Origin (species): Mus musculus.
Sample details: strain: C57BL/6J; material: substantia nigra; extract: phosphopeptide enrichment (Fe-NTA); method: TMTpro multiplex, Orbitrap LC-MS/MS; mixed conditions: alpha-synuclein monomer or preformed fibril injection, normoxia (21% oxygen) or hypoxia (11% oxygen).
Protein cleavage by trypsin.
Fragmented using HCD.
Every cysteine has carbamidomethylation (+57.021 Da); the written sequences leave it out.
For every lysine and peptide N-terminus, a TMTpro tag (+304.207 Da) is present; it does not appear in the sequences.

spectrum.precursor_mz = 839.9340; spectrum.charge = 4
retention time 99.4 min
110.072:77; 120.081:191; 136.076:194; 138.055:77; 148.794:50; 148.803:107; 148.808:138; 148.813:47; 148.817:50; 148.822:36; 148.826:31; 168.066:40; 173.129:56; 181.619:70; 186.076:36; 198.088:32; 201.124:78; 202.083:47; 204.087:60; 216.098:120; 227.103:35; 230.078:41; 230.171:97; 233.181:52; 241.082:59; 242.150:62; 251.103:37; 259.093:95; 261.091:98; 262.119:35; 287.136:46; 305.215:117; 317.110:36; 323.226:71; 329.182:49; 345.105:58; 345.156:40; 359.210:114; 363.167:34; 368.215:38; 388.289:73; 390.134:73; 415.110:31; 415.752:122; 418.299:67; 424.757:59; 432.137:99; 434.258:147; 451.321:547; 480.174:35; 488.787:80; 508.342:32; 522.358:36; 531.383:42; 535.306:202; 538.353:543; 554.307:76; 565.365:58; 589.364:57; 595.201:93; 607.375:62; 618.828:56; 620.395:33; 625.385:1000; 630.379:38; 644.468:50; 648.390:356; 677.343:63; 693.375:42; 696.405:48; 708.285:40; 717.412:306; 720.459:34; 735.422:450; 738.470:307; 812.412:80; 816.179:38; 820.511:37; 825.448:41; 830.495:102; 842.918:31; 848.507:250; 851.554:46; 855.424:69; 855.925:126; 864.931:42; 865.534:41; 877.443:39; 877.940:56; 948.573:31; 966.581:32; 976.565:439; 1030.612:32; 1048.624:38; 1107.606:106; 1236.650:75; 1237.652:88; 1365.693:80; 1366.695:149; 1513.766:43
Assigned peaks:
y1+: 451.321
y2+: 538.353
y3+: 625.385
y4+: 738.470
y5+: 851.554
y6+: 966.581
b1+: 434.258
b2+: 535.306
b3+: 648.390
b4+: 735.422
b5+: 848.507
b6+: 976.565
b7+: 1107.606
b8+: 1236.650
b9+: 1365.693
y3-H2O+: 607.375
y4-H2O+: 720.459
y6-H2O+: 948.573
b3-H2O+: 630.379
b4-H2O+: 717.412
b5-H2O+: 830.495
a3+: 620.395
a5+: 820.511
int. IS-CO: 173.129
int. NT-H2O: 198.088
int. IS: 201.124
int. SN: 202.083
int. NT: 216.098
int. ND: 230.078
int. EE-H2O: 241.082
int. LQ: 242.150
int. YS: 251.103
int. EE: 259.093
int. ME: 261.091
int. FN: 262.119
int. NTA: 287.136
int. SND: 317.110
int. SLQ: 329.182
int. NDD: 345.105
int. FNT-H2O: 345.156
int. FNT: 363.167
int. MEE: 390.134
int. SNDD: 432.137
int. YSND: 480.174
immonium F: 120.081
immonium Y: 136.076
intact tag: 305.215
b8+ isotope: 1237.652
Top hit: ETISLQMEEFNTAIYSNDDLLSSK (99%)
Precursor mass error: +2.3 ppm
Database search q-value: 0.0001
Organism: Mus musculus
Order taken from the database: F10-D18